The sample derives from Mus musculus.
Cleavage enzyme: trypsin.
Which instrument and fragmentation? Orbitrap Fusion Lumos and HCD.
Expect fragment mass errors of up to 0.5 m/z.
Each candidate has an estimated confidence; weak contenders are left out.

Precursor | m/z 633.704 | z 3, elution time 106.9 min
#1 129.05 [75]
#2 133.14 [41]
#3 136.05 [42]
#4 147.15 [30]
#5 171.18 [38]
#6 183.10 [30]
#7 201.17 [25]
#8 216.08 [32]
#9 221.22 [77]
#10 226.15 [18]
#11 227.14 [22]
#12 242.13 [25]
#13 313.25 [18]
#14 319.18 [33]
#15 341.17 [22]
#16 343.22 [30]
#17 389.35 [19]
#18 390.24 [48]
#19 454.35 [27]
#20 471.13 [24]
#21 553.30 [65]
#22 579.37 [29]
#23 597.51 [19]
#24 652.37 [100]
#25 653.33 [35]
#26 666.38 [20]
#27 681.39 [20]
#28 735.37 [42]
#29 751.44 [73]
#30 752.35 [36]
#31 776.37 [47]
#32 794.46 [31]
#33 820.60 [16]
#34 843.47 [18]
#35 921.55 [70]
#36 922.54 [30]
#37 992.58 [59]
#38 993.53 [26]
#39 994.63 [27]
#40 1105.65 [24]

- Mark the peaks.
  147.15 y(1), 319.18 y(3), 390.24 y(4), 553.30 y(5), 652.37 y(6), 751.44 y(7), 921.55 y(9), 992.58 y(10), 1105.65 y(11), 129.05 b(2), 216.08 b(3), 313.25 b(4), 242.13 b(6)^2+, 681.39 b(8), 341.17 b(8)^2+, 794.46 b(9), 454.35 b(10)^2+, 201.17 y(2)-NH3, 136.05 Y immonium, 653.33 y(6) 13C, 752.35 y(7) 13C, 922.54 y(9) 13C, 993.53 y(10) 13C

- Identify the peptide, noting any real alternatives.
  #1 GASPIGPTLLAGLVVYATAK (99%)

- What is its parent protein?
  ATP-binding cassette sub-family D member 2 (Abcd2, Q61285), residues 250 to 269.

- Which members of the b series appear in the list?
  b2, b3, b4, b6, b8, b9 and b10.

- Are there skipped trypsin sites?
  The peptide contains none.